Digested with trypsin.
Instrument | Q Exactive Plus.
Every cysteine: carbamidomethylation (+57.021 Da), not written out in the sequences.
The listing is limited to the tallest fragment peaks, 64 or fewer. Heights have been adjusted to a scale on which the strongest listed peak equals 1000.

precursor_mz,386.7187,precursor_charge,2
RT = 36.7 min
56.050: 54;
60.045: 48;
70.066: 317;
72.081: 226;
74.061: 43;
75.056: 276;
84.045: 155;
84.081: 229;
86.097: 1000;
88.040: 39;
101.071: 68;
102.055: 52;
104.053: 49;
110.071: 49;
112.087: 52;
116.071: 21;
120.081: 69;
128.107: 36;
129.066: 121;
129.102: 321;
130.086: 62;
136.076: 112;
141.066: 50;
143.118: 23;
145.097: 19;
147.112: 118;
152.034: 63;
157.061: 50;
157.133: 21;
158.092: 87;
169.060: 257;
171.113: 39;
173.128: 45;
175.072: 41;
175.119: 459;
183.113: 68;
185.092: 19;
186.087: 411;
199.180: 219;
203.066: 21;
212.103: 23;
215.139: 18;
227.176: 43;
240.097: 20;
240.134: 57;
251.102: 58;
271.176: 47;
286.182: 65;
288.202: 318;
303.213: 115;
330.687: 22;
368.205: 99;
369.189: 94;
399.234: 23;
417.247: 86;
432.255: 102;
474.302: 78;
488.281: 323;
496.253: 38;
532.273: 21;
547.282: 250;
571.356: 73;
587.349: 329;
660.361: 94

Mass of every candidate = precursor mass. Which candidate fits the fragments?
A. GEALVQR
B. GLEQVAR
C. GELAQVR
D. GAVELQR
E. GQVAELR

E; GQVAELR. In terms of matched b and y ions, the counts are 1 for A, 2 for B, 1 for C, 2 for D and 6 for E.

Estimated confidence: very high, 98%
Fragment ions: imm. V = 72.081; imm. E-H2O = 84.045; imm. L/I = 86.097; imm. Q = 101.071; imm. E = 102.055; imm. R-NH3 = 112.087; internal VA-CO = 143.118; a2 = 158.092; b2-NH3 = 169.060; internal VA = 171.113; y1 = 175.119; b2 = 186.087; y2-NH3 = 271.176; y2 = 288.202; y3-H2O = 399.234; y3 = 417.247; y4 = 488.281; y5 = 587.349